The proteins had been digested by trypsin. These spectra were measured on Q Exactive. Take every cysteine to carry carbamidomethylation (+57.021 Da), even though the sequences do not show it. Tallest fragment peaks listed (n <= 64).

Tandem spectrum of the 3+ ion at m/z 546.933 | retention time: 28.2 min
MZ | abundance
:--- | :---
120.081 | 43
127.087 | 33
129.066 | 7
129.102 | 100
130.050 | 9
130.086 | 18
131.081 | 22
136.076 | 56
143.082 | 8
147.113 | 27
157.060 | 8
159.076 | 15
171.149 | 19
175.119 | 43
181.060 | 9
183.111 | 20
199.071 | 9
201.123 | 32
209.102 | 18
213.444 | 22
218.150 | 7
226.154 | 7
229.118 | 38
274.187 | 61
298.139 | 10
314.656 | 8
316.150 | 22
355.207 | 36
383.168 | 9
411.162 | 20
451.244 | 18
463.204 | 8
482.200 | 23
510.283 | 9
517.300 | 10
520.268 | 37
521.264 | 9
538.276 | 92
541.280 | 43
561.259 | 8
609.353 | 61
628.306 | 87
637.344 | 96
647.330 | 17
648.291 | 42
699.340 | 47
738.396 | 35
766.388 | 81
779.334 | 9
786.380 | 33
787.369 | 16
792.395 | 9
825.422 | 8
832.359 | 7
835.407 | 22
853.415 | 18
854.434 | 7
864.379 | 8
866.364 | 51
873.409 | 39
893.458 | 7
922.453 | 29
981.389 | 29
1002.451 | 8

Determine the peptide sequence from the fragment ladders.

A precursor at m/z 546.933 with charge 3+ means a neutral mass of 1637.777 Da.

The y series goes from the C-terminus, and its starting value is water plus a proton (19.018):
y1 147.113: +128.095 = K
y2 218.150: +71.037 = A
y3 355.207: +137.057 = H
y? 541.280: +186.073 = a gap that fits W, or A + D, or E + G (order open)
y? 628.306: +87.026 = S
y? 699.340: +71.034 = A
y? 786.380: +87.040 = S
y? 873.409: +87.029 = S
y? 1002.451: +129.042 = E
How far from the last y ion to MH+? 636.33 = an unresolved gap

Starting from a proton (1.007), the b series reads from the N-terminus:
b? 451.244: +450.237 = an unresolved gap
b? 538.276: +87.032 = S
b? 637.344: +99.068 = V
b? 766.388: +129.044 = E
b? 853.415: +87.027 = S

Result: [450.237 Da]SVESSAS[186.073 Da]HAK, incomplete where a mass is shown.

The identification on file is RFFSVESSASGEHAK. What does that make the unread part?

RFF accounts for the 450.237 gap (calc. 450.238).
GE accounts for the 186.073 gap (calc. 186.064).
The peptide's calculated mass is 1637.780 Da.

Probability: 99%
Identified fragments: 147.113 (y1 +K), 218.150 (y2 +A), 355.207 (y3 +H), 541.280 (y5 +GE), 628.306 (y6 +S), 314.656 (y6 2+), 699.340 (y7 +A), 786.380 (y8 +S), 873.409 (y9 +S), 1002.451 (y10 +E), 451.244 (b3 +RFF), 538.276 (b4 +S), 637.344 (b5 +V), 766.388 (b6 +E), 853.415 (b7 +S), 129.102 (y1-H2O), 130.086 (y1-NH3), 201.123 (y2-NH3), 520.268 (b4-H2O), 835.407 (b7-H2O), 922.453 (b8-H2O), 510.283 (a4), 609.353 (a5), 738.396 (a6), 825.422 (a7), 131.081 (internal-SA-CO), 159.076 (internal-SA), 209.102 (internal-HA), 229.118 (internal-VE), 298.139 (internal-SVE-H2O), 316.150 (internal-SVE), 411.162 (internal-SGEH), 120.081 (imm. F)